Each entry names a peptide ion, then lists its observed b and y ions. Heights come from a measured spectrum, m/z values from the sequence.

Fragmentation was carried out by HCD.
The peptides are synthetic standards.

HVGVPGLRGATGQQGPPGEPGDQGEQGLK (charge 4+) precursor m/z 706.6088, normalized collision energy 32
```
147.113 <7%> [y1]
159.113 <1%> [y3++]
237.135 <1%> [b2]
260.197 <2%> [y2]
294.156 <26%> [b3]
317.218 <5%> [y3]
408.746 <1%> [b8++]
410.895 <5%> [b13+++]
445.277 <7%> [y4]
453.581 <6%> [b14+++]
472.588 <22%> [b15+++]
472.775 <4%> [b10++]
504.939 <2%> [b16+++]
514.754 <100%> [y10++]
523.299 <6%> [b11++]
547.299 <1%> [b6]
551.809 <9%> [b12++]
574.320 <3%> [y5]
615.839 <23%> [b13++]
631.341 <14%> [y6]
656.312 <3%> [y13++]
679.868 <15%> [b14++]
704.839 <27%> [y14++]
708.379 <77%> [b15++]
733.350 <3%> [y15++]
756.905 <7%> [b16++]
759.400 <11%> [y7]
833.942 <6%> [b18++]
855.413 <1%> [b27+++]
874.427 <7%> [y8]
898.464 <12%> [b19++]
931.448 <13%> [y9]
944.542 <1%> [b10]
1028.501 <70%> [y10]
1102.612 <1%> [b12]
1157.543 <2%> [y11]
1214.565 <4%> [y12]
1230.670 <4%> [b13]
1311.618 <14%> [y13]
1358.729 <2%> [b14]
1408.670 <2%> [y14]
1415.750 <4%> [b15]
```

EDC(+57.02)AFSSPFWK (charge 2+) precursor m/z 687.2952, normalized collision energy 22
```
147.113 <14%> [y1]
245.077 <4%> [b2]
333.192 <10%> [y2]
405.107 <15%> [b3]
476.145 <15%> [b4]
480.261 <2%> [y3]
565.260 <33%> [y9++]
577.313 <37%> [y4]
622.774 <4%> [y10++]
623.213 <13%> [b5]
664.345 <37%> [y5]
710.245 <4%> [b6]
751.377 <100%> [y6]
797.277 <3%> [b7]
898.446 <83%> [y7]
969.483 <40%> [y8]
1041.398 <1%> [b9]
1129.514 <11%> [y9]
1227.478 <4%> [b10]
```

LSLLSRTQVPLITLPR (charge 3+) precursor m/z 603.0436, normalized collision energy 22
```
201.123 <18%> [b2]
314.207 <4%> [b3]
405.266 <100%> [y7++]
427.292 <3%> [b4]
450.269 <16%> [b8++]
454.800 <4%> [y8++]
486.303 <19%> [y4]
499.803 <34%> [b9++]
548.330 <8%> [b10++]
599.388 <19%> [y5]
604.872 <13%> [b11++]
690.920 <26%> [y12++]
712.472 <3%> [y6]
747.462 <28%> [y13++]
804.004 <40%> [y14++]
809.524 <78%> [y7]
847.520 <20%> [y15++]
899.531 <11%> [b8]
998.599 <51%> [b9]
```

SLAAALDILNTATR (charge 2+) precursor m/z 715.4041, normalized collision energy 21
```
175.119 <9%> [y1]
201.123 <33%> [b2]
272.160 <55%> [b3]
276.167 <30%> [y2]
343.198 <51%> [b4]
347.204 <18%> [y3]
414.235 <69%> [b5]
448.251 <24%> [y4]
508.790 <3%> [y9++]
527.319 <45%> [b6]
544.309 <5%> [y10++]
562.294 <91%> [y5]
579.828 <12%> [y11++]
615.346 <32%> [y12++]
642.346 <34%> [b7]
671.888 <1%> [y13++]
675.378 <83%> [y6]
755.430 <33%> [b8]
788.462 <32%> [y7]
868.514 <20%> [b9]
903.489 <100%> [y8]
982.557 <5%> [b10]
1016.573 <65%> [y9]
1083.604 <5%> [b11]
1087.611 <42%> [y10]
1154.642 <3%> [b12]
1158.648 <18%> [y11]
1229.685 <12%> [y12]
1255.689 <2%> [b13]
```

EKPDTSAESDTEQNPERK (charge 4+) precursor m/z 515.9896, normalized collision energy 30
```
147.113 <5%> [y1]
152.111 <4%> [y2++]
265.158 <14%> [y4++]
286.140 <3%> [b5++]
303.214 <7%> [y2]
322.180 <4%> [y5++]
329.656 <5%> [b6++]
355.198 <4%> [b3]
365.174 <9%> [b7++]
386.209 <13%> [y6++]
429.696 <19%> [b8++]
450.730 <7%> [y7++]
470.225 <5%> [b4]
501.254 <28%> [y8++]
529.309 <37%> [y4]
530.725 <15%> [b10++]
558.768 <28%> [y9++]
581.249 <15%> [b11++]
602.284 <100%> [y10++]
643.352 <18%> [y5]
645.770 <18%> [b12++]
658.304 <13%> [b6]
666.805 <55%> [y11++]
702.323 <28%> [y12++]
709.799 <7%> [b13++]
729.341 <7%> [b7]
745.840 <12%> [y13++]
771.411 <4%> [y6]
```

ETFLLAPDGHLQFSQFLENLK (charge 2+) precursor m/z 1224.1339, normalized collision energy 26
```
374.240 <14%> [y3]
378.166 <15%> [b3]
491.250 <22%> [b4]
503.282 <6%> [y4]
604.334 <15%> [b5]
616.366 <5%> [y5]
675.371 <19%> [b6]
763.435 <5%> [y6]
886.952 <87%> [y15++]
887.451 <17%> [b8]
922.471 <51%> [y16++]
978.525 <4%> [y8]
979.013 <32%> [y17++]
1035.555 <16%> [y18++]
1081.531 <4%> [b10]
1109.089 <15%> [y19++]
1125.594 <12%> [y9]
1151.081 <10%> [b20++]
1159.613 <11%> [y20++]
1194.615 <4%> [b11]
1253.652 <4%> [y10]
1322.674 <12%> [b12]
1366.737 <15%> [y11]
1560.817 <12%> [y13]
1772.897 <100%> [y15]
1843.934 <26%> [y16]
1957.018 <4%> [y17]
```